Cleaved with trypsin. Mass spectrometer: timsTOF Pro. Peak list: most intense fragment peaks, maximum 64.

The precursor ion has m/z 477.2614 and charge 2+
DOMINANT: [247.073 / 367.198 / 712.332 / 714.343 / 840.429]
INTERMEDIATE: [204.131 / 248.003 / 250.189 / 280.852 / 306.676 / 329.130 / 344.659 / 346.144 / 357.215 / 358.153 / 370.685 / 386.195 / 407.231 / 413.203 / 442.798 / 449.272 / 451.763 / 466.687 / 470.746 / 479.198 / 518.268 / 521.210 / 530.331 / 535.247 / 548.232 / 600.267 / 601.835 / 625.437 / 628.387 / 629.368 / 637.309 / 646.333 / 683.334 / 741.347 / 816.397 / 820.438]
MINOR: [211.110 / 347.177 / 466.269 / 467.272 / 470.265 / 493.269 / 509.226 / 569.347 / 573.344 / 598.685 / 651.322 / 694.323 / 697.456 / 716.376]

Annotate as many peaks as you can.
y2 204.131, y3 367.198, y4 466.269, y6 712.332, y7 840.429, b3 357.215, y6-H2O 694.323, internal DMV 346.144

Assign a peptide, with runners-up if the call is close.
LKDMVYGK, confident

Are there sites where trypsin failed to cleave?
1 missed: after K2.